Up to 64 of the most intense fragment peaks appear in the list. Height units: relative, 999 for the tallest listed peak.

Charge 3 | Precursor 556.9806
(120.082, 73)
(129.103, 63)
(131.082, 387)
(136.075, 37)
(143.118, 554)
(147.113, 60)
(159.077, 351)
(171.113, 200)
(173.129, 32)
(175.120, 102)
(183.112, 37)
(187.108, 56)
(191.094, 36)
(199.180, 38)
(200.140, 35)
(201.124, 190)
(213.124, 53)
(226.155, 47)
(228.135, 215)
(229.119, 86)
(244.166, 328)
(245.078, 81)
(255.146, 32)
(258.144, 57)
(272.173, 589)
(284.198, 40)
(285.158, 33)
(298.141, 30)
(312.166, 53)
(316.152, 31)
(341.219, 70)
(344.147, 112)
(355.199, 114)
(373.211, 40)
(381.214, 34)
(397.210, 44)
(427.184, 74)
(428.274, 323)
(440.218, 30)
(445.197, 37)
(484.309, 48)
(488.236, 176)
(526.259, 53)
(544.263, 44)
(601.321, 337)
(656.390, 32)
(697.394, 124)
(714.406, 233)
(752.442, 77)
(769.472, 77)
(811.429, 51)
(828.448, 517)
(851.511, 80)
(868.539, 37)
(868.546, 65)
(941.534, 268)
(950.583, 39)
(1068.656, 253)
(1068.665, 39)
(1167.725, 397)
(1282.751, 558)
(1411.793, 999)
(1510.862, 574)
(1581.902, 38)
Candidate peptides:
1) SAVEDVTVVILDRPR [near certain]
Mods: none; Elemental formula: C72H125N21O24; Calculated monoisotopic mass: 1667.9206 Da; Error: -0.4 ppm; Intensity explained: 66%; Cleavages seen: 13 of 14; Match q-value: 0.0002; Protein: Fructose-1,6-bisphosphatase (glpX, A0ABY3YZG8); Precursor neutral mass: 1667.920 Da; Order taken from the database: L11-D12
Fragment assignments: 131.082 a2, 143.118 internal AV-CO, 159.077 b2, 171.113 internal AV, 173.129 internal VT-CO, 175.120 y1, 183.112 internal VT-H2O, 201.124 internal VT, 229.119 internal VE, 245.078 internal ED, 255.146 y2-NH3, 258.144 b3, 272.173 y2, 298.141 internal DVT-H2O, 316.152 internal DVT, 344.147 internal VED, 428.274 y3, 445.197 internal EDVT, 484.309 y8^2, 656.390 y5, 697.394 y12-H2O^2, 752.442 y6-NH3, 769.472 y6, 851.511 y7-NH3, 868.539 y7, 950.583 y8-NH3, 1068.656 y9, 1167.725 y10, 1282.751 y11, 1411.793 y12, 1510.862 y13, 1581.902 y14

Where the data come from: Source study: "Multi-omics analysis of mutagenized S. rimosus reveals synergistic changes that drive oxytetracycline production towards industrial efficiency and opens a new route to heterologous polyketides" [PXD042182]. This sample is of Streptomyces rimosus subsp. rimosus origin. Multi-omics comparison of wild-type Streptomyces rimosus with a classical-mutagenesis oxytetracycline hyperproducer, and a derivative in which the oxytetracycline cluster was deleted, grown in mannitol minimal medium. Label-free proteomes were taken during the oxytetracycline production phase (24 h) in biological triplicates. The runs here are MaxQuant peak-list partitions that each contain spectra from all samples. Recorded for this sample: material: cells. The proteins underwent trypsin digestion. Spectrometer: Q Exactive HF. Fragment m/z values are singly charged equivalents where a charge could be assigned, and as recorded otherwise.